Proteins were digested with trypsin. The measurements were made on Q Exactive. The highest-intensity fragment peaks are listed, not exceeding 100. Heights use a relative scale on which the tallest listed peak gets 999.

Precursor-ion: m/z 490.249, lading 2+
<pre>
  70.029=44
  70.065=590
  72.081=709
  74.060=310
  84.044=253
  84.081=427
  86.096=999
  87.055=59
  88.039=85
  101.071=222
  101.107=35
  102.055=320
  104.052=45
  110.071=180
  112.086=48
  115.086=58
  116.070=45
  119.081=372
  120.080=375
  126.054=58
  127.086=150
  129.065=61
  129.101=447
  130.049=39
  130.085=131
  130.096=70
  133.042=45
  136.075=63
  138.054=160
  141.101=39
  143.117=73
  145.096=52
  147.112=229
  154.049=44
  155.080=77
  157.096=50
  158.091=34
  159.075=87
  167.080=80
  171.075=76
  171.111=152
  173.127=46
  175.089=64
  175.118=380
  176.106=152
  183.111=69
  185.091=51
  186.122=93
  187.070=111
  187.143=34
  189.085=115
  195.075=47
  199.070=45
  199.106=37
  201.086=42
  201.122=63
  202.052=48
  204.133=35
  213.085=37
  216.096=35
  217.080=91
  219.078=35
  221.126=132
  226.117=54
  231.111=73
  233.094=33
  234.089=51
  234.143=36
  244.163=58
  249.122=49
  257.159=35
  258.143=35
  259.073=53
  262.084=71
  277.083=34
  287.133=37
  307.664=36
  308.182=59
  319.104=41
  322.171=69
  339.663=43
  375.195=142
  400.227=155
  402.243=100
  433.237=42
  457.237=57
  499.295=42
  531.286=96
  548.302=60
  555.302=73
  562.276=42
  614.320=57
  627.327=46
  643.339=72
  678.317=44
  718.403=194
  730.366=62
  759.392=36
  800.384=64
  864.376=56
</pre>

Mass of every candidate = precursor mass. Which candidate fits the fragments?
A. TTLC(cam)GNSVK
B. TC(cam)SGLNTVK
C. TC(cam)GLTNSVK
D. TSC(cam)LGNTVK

Answer C: TC(cam)GLTNSVK. The matched b and y ions number 1 for A, 3 for B, 5 for C and 2 for D.

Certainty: 0.98
Matched peaks: 72.08: imm. V | 74.06: a1 | 84.08: imm. K-17 | 86.10: imm. L/I | 87.06: imm. N | 101.11: imm. K | 129.10: y1-18 | 130.09: y1-17 | 133.04: imm. C(cam) | 147.11: y1 | 234.09: a2 | 262.08: b2 | 319.10: b3 | 548.30: y5 | 718.40: y7